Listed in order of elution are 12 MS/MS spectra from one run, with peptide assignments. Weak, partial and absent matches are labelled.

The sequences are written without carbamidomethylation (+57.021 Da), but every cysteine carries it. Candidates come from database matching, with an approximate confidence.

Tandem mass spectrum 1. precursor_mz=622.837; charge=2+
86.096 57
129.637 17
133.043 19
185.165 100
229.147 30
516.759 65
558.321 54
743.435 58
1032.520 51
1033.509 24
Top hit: LVCEGKPASGVK [90%]
Species: Caenorhabditis elegans | Precursor neutral mass: 1243.659 Da | Residues the ladder does not order: L1-V2, C3-E4, G5-K6, P7-K12
Explained peaks:
y6	558.321
y8 +GK	743.435
y10 +CE	1032.520
y10^2	516.759
a2	185.165
immonium L/I	86.096
immonium C(cam)	133.043

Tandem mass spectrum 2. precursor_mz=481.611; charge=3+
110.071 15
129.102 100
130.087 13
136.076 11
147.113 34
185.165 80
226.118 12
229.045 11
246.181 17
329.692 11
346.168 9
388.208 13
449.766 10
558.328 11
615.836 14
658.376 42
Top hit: VIDKSNKPSVEVK [90%]
Species: Caenorhabditis elegans | Precursor neutral mass: 1441.811 Da | Residues the ladder does not order: V1-I2, K4-K7, P8-E11
Explained peaks:
y1 +K	147.113
y2 +V	246.181
y6	658.376
y6^2	329.692
y10^2	558.328
y11^2 +D	615.836
y1-18	129.102
y1-17	130.087
a2	185.165

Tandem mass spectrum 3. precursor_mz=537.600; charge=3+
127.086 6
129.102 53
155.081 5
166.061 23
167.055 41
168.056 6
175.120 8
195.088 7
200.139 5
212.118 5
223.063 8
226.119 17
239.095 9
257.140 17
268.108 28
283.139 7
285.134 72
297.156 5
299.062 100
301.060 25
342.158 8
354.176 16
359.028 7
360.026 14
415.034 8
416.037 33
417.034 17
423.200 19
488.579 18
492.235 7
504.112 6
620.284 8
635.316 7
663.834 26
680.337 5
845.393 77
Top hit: FHGPQAKPQQEMGR [90%]
Species: Caenorhabditis elegans | Precursor neutral mass: 1609.778 Da | Residues the ladder does not order: P4-K7, P8-Q9, Q10-G13
Explained peaks:
y1 +R	175.120
y5	620.284
y7 +PQ	845.393
y7^2	423.200
y11^2	635.316
y12^2 +G	663.834
y13^3 +H	488.579
b2 +FH	285.134
b3 +G	342.158
a2	257.140
internal GPQ	283.139
internal PQA	297.156
internal PQQ	354.176

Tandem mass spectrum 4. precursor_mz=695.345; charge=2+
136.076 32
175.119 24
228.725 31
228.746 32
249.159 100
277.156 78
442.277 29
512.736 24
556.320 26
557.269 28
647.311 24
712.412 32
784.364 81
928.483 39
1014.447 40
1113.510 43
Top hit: YIVTEHEGSQAR [90%]
Species: Caenorhabditis elegans | Precursor neutral mass: 1388.675 Da | Residues the ladder does not order: Y1-I2, T4-E5, E7-A11
Explained peaks:
y1 +R	175.119
y6	647.311
y7 +H	784.364
y9 +TE	1014.447
y10^2 +V	557.269
b2 +YI	277.156
a2	249.159
immonium Y	136.076

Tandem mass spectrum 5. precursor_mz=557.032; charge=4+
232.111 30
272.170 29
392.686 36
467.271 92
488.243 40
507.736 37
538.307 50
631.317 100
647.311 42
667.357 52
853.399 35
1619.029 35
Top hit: RAPAAAEEPAPSTSKADAVEEK [60%]; something unlisted [40%]
Precursor neutral mass: 2224.099 Da
Explained peaks:
y12^2	631.317
b5	467.271
b6 +A	538.307
b7 +E	667.357

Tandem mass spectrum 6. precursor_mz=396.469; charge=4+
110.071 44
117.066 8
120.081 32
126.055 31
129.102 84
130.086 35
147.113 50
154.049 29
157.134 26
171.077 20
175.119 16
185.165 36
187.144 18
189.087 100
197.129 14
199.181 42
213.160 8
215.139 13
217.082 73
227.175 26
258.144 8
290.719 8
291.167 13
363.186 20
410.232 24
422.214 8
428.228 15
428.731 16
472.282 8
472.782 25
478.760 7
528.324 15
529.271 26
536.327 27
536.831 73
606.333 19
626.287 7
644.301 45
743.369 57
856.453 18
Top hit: GSQLQIHHASHLVR [60%]; something unlisted [40%]
Precursor neutral mass: 1581.847 Da
Explained peaks:
y1 +R	175.119
y7^2	410.232
y8^2 +H	478.760
a2	117.066
immonium H	110.071

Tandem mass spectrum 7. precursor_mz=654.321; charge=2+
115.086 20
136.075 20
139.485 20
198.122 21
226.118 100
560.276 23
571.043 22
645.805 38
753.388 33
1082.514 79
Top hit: PQNNTSSSFLGR [60%]; something unlisted [40%]
Precursor neutral mass: 1306.627 Da
Explained peaks:
y7	753.388
y10 +NNT	1082.514
b2 +PQ	226.118
a2	198.122
prec-17^2	645.805

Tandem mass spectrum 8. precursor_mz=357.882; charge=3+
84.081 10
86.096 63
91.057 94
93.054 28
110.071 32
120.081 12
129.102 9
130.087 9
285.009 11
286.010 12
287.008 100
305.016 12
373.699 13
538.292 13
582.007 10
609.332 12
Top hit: VLLHAYLSR [90%]
Species: Caenorhabditis elegans | Precursor neutral mass: 1070.624 Da | Residues the ladder does not order: V1-L3, Y6-R9
Explained peaks:
y4	538.292
y5 +A	609.332
y6^2 +H	373.699
immonium L/I	86.096
immonium H	110.071

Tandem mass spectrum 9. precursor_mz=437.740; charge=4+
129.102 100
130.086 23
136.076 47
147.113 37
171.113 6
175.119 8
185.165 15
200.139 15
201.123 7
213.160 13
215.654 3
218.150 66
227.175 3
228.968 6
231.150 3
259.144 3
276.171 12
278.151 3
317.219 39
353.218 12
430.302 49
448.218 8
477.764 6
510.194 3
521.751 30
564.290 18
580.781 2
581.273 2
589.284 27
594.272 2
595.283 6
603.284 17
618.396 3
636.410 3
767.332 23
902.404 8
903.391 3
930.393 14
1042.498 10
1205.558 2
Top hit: FKGTVAHEGDYLLVAK [90%]
Precursor neutral mass: 1746.931 Da | Residues the ladder does not order: F1-K2, G3-D10
Explained peaks:
y1 +K	147.113
y2 +A	218.150
y3 +V	317.219
y4 +L	430.302
y4^2	215.654
b2 +FK	276.171
b10	1042.498
b10^2	521.751
b11 +Y	1205.558
b11^2	603.284
y1-18	129.102
y1-17	130.086
y2-18	200.139
y2-17	201.123
y10-17^2	564.290
b2-17	259.144
b11-18^2	594.272
internal VA	171.113
internal LV-28	185.165
internal LV	213.160
internal LL	227.175
immonium Y	136.076

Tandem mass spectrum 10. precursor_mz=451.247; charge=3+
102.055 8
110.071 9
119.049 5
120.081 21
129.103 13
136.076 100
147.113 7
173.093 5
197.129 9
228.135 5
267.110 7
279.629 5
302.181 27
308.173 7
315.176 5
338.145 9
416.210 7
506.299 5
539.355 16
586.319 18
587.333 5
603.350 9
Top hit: KSAEIGYPVM[Oxidation]LK [90%]
Species: Caenorhabditis elegans | Precursor neutral mass: 1350.719 Da | Residues the ladder does not order: K1-E4, I5-G6, V9-L11
Explained peaks:
y1 +K	147.113
y4 +VM[Oxidation]L	506.299
y5 +P	603.350
y5^2	302.181
b4	416.210
b6 +IG	586.319
y1-18	129.103
y5-64	539.355
internal PV	197.129
immonium E	102.055
immonium Y	136.076

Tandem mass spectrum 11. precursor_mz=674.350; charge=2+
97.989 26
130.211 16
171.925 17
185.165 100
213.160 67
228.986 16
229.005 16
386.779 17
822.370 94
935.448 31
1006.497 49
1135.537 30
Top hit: VLEALGDNDFVR [90%]
Species: Caenorhabditis elegans | Precursor neutral mass: 1346.685 Da | Residues the ladder does not order: V1-L2, G6-R12
Explained peaks:
y7	822.370
y8 +L	935.448
y9 +A	1006.497
y10 +E	1135.537
b2 +VL	213.160
a2	185.165

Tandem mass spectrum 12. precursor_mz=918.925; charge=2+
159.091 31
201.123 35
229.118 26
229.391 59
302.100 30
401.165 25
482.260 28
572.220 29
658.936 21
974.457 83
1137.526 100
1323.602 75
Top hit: VEGDLWYSNQYSTFK [90%]
Species: Caenorhabditis elegans | Precursor neutral mass: 1835.835 Da | Residues the ladder does not order: V1-E2, G3-D4, S8-Y11, S12-K15
Explained peaks:
y4	482.260
y8	974.457
y9 +Y	1137.526
y10 +W	1323.602
b2 +VE	229.118
b4 +GD	401.165
a2	201.123
internal EGD	302.100
immonium W	159.091

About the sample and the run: Organism of origin: Caenorhabditis elegans. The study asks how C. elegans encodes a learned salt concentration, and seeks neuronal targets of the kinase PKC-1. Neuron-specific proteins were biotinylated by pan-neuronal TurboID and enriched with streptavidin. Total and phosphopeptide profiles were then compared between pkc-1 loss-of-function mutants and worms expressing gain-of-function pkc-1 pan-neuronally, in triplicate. Sample conditions: material: whole animals, neuronal proteins labelled by TurboID; genotype: pkc-1(nj3) loss of function; pan-neuronal TurboID; time: young adult; extract: streptavidin-enriched proteins, total peptides. Enzyme: trypsin. The peptide ions were fragmented by HCD; the mass spectrometer was Q Exactive HF.